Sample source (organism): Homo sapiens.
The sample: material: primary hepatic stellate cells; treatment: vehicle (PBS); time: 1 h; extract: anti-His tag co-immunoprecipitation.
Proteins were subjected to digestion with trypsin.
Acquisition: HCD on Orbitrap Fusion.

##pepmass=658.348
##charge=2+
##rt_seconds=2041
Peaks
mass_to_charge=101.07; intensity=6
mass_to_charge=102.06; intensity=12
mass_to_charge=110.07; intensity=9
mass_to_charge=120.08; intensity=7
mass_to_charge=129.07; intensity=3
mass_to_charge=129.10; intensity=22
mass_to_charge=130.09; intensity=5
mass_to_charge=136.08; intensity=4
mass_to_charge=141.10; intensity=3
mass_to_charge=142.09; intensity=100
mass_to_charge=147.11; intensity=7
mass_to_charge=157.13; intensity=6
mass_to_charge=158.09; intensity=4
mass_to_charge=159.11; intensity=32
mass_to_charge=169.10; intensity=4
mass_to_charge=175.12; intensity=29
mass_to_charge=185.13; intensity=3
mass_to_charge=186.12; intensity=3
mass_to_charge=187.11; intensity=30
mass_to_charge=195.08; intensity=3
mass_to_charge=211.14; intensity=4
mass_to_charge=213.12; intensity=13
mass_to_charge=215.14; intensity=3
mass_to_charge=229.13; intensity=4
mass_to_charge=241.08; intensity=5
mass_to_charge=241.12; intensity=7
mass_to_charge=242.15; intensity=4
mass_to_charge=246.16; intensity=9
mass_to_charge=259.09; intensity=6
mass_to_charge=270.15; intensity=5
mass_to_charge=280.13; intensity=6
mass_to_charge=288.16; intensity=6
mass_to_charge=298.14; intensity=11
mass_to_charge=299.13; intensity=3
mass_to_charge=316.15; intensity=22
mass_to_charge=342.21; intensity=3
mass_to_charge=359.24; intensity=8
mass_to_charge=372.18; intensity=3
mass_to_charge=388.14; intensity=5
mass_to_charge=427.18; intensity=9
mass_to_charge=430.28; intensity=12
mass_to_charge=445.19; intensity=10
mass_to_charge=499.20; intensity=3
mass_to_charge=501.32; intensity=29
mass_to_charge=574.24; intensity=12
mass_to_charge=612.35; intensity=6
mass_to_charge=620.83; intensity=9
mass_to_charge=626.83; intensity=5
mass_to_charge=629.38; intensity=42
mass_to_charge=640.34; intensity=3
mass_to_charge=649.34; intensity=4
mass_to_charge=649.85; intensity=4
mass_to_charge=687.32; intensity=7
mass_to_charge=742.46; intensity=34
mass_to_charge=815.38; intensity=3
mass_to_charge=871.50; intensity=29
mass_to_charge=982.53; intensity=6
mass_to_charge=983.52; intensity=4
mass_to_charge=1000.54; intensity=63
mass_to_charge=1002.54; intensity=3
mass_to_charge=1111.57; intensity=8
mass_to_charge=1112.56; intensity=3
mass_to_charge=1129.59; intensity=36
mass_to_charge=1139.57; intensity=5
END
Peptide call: K[Carboxymethyl]EEELQAALAR (70%)
Observed mass: 1314.681 Da
Annotation:
ion	m/z
y1	175.12
y2	246.16
y3	359.24
y4	430.28
y5	501.32
y6	629.38
y7	742.46
y8	871.50
y9	1000.54
y10	1129.59
b2	316.15
b3	445.19
b4	574.24
b5	687.32
b6	815.38
y1-17	158.09
y2-17	229.13
y3-17	342.21
y6-17	612.35
y9-18	982.53
y9-17	983.52
y10-18	1111.57
y10-17	1112.56
b2-18	298.14
b2-17	299.13
b3-18	427.18
a1	159.11
a2	288.16
parent-18^2	649.34
internal-AL-28	157.13
internal-AL	185.13
internal-EE-18	241.08
internal-LQ	242.15
internal-EE	259.09
internal-EEL	372.18
internal-EEE	388.14
imm Q	101.07
imm E	102.06
parent-18^2+i	649.85